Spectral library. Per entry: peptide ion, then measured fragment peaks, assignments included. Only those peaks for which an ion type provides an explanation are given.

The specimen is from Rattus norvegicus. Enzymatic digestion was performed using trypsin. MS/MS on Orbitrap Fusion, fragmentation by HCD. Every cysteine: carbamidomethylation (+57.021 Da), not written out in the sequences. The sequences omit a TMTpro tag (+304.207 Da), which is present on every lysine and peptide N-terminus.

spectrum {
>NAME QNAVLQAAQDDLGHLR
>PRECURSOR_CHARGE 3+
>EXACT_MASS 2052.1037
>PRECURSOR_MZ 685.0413
idx	Peak m/z	Abundance	annotation
1	158.092	3	y(1)-NH3
2	175.119	20	y(1)
3	195.088	3	internal GH
4	200.103	6	internal QA
5	242.150	18	internal LQ
6	251.150	3	internal HL
7	271.140	3	internal QAA
8	288.203	9	y(2)
9	305.214	6	cleaved tag
10	308.172	5	internal LGH
11	313.187	7	internal LQA
12	405.278	3	a(1)
13	408.235	4	y(3)-NH3
14	425.262	5	y(3)
15	433.273	27	b(1)
16	465.256	4	y(4)-NH3
17	468.731	3	y(8)-NH3++
18	482.283	15	y(4)
19	519.321	3	a(2)
20	547.316	65	b(2)
21	578.341	3	y(5)-NH3
22	590.358	14	a(3)
23	595.367	41	y(5)
24	618.353	100	b(3)
25	689.426	10	a(4)
26	700.395	3	b(4)-NH3
27	710.394	22	y(6)
28	717.422	78	b(4)
29	825.421	17	y(7)
30	830.506	22	b(5)
31	935.469	3	y(8)-H2O
32	936.456	6	y(8)-NH3
33	953.480	15	y(8)
34	958.564	4	b(6)
35	1024.517	21	y(9)
36	1078.528	3	y(10)-NH3
37	1095.554	22	y(10)
38	1206.591	6	y(11)-NH3
39	1223.613	8	y(11)
40	1336.697	5	y(12)
41	1337.699	6	y(12) isotope
}
Probability correct: 99%

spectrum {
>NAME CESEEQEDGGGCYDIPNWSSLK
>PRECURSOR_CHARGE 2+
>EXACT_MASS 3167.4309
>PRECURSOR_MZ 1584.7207
idx	Peak m/z	Abundance	annotation
1	212.103	15	internal PN
2	305.215	29	cleaved tag
3	451.320	100	y(1)
4	465.245	24	b(1)
5	564.404	37	y(2)
6	594.287	30	b(2)
7	651.437	53	y(3)
8	681.318	12	b(3)
9	738.468	58	y(4)
10	810.363	27	b(4)
11	924.547	15	y(5)
12	939.404	25	b(5)
13	1067.462	20	b(6)
14	1118.619	9	y(7)-NH3
15	1135.642	84	y(7)
16	1196.506	10	b(7)
17	1197.507	13	b(7) isotope
18	1248.726	14	y(8)
19	1311.531	11	b(8)
}
Probability correct: 99%

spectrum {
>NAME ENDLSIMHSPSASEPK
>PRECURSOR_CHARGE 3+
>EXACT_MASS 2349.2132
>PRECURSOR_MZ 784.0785
idx	Peak m/z	Abundance	annotation
1	157.097	3	internal SP-CO
2	185.092	3	internal SP
3	197.103	3	internal HS-CO
4	225.098	16	internal HS
5	238.119	3	internal PSA-H2O
6	241.112	4	internal MH-CO
7	256.129	3	internal PSA
8	269.107	11	internal MH
9	274.690	3	y(2)++
10	305.215	7	cleaved tag
11	343.161	4	internal NDL
12	356.139	7	internal MHS
13	434.257	8	b(1)
14	451.320	10	y(1)
15	472.204	3	internal PSASE
16	510.289	3	y(7)++
17	548.300	4	b(2)
18	548.373	100	y(2)
19	613.329	5	y(9)-H2O++
20	622.817	9	b(8)++
21	657.328	4	b(9)-H2O++
22	659.405	7	y(3)-H2O
23	663.327	31	b(3)
24	666.333	18	b(9)++
25	677.416	6	y(3)
26	764.448	13	y(4)
27	776.411	15	b(4)
28	778.075	3	precursor-H2O+++
29	835.448	3	y(13)-H2O++
30	835.486	5	y(5)
31	845.433	33	b(5)-H2O
32	863.443	45	b(5)
33	922.516	6	y(6)
34	948.532	7	a(6)
35	958.517	18	b(6)-H2O
36	976.527	34	b(6)
37	1001.558	4	y(7)-H2O
38	1019.569	33	y(7)
39	1079.572	3	a(7)
40	1106.600	7	y(8)
41	1107.568	38	b(7)
42	1243.661	3	y(9)
43	1244.630	3	b(8)
}
Probability correct: 99%

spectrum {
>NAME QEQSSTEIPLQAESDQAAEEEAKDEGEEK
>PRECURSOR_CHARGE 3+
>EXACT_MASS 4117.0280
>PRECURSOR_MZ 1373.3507
idx	Peak m/z	Abundance	annotation
1	305.215	37	cleaved tag
2	339.203	37	internal PLQ
3	405.278	12	a(1)
4	410.240	15	internal PLQA
5	433.273	71	b(1)
6	451.320	60	y(1)
7	534.321	13	a(2)
8	539.284	9	internal PLQAE
9	562.316	44	b(2)
10	580.363	20	y(2)
11	662.377	9	a(3)
12	690.374	51	b(3)
13	749.412	9	a(4)
14	757.422	12	y(8)++
15	757.922	13	y(8)++ isotope
16	766.427	22	y(4)
17	777.405	21	b(4)
18	846.425	10	b(5)-H2O
19	864.437	25	b(5)
20	877.458	15	y(5)-H2O
21	886.463	7	y(10)++
22	895.469	30	y(5)
23	947.474	11	b(6)-H2O
24	965.486	19	b(6)
25	1010.496	20	y(6)
26	1022.021	7	y(13)++
27	1066.533	20	a(7)
28	1076.520	20	b(7)-H2O
29	1086.050	7	y(14)++
30	1094.527	100	b(7)
31	1207.611	89	b(8)
32	1417.748	8	b(10)
33	1447.709	8	y(21)-NH3++
34	1456.211	9	y(21)++
35	1456.718	20	y(21)++ isotope
36	1513.822	7	y(8)
}
Probability correct: 99%

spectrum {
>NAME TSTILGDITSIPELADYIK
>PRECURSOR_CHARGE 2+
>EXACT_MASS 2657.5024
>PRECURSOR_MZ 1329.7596
idx	Peak m/z	Abundance	annotation
1	227.103	8	internal PE
2	286.140	4	internal LGD
3	305.214	22	cleaved tag
4	340.187	8	internal IPE
5	406.262	39	b(1)
6	411.223	4	internal PELA
7	451.320	100	y(1)
8	475.282	5	b(2)-H2O
9	493.294	15	b(2)
10	526.250	19	internal PELAD
11	564.403	35	y(2)
12	566.347	7	a(3)
13	576.331	16	b(3)-H2O
14	594.342	63	b(3)
15	679.430	29	a(4)
16	689.313	14	internal PELADY
17	689.415	16	b(4)-H2O
18	707.426	65	b(4)
19	727.466	61	y(3)
20	792.513	5	a(5)
21	820.509	42	b(5)
22	842.493	19	y(4)
23	877.531	14	b(6)
24	913.530	19	y(5)
25	992.557	82	b(7)
26	1026.612	10	y(6)
27	1077.645	7	a(8)
28	1105.641	23	b(8)
29	1206.687	16	b(9)
30	1252.709	69	y(8)
31	1265.724	4	a(10)
32	1275.708	23	b(10)-H2O
33	1293.719	14	b(10)
34	1365.796	6	y(9)
35	1388.793	20	b(11)-H2O
36	1406.807	5	b(11)
}
Probability correct: 99%

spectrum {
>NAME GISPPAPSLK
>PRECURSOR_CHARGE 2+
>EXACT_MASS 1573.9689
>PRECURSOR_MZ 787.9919
idx	Peak m/z	Abundance	annotation
1	266.150	8	internal PPA
2	305.214	54	cleaved tag
3	353.181	7	internal SPPA
4	362.236	75	b(1)
5	447.325	41	a(2)
6	451.320	73	y(1)
7	475.320	81	b(2)
8	507.319	16	y(7)++
9	534.357	14	a(3)
10	544.341	16	b(3)-H2O
11	562.352	100	b(3)
12	564.404	21	y(2)
13	651.435	9	y(3)
14	748.488	92	y(4)
15	799.499	9	a(6)
16	827.494	22	b(6)
17	916.578	20	y(6)
18	1013.631	52	y(7)
}
Probability correct: 99%